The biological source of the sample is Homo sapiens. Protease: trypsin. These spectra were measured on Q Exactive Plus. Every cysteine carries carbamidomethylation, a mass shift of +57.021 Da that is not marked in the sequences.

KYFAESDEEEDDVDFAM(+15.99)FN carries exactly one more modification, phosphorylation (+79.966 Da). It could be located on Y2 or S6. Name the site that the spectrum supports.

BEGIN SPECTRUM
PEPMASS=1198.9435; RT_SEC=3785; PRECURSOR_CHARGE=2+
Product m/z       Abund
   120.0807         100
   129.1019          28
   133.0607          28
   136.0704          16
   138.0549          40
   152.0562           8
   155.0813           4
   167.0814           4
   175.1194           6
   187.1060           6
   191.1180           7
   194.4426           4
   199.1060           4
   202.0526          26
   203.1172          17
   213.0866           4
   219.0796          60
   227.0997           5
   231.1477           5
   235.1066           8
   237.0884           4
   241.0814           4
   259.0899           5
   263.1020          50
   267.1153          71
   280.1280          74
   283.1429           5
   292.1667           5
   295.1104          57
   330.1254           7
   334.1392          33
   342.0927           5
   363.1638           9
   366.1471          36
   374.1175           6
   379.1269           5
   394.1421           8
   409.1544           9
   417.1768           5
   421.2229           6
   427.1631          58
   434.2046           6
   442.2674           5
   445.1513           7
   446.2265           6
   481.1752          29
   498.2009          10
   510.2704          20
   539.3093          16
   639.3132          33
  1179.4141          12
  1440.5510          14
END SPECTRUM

It is on S6, making the peptide KYFAES(+79.97)DEEEDDVDFAM(+15.99)FN. For b2 at 292.1667, b4 at 510.2704 and b5 at 639.3132, S6 gives a match and placement on Y2 gives none.

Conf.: 99%
Peak identities:
immonium F	120.0807
y1	133.0607
int AM(+15.99)	219.0796
int EE-18	241.0814
int EE	259.0899
y2-17	263.1020
int M(+15.99)F-28	267.1153
y2	280.1280
b2	292.1667
int M(+15.99)F	295.1104
int DFA	334.1392
y3-64	363.1638
int FAM(+15.99)	366.1471
int DEE	374.1175
y3-18	409.1544
b3-18	421.2229
y3	427.1631
y4-64	434.2046
y4-17	481.1752
y4	498.2009
b4	510.2704
b5	639.3132
b9	1179.4141
b12-98	1440.5510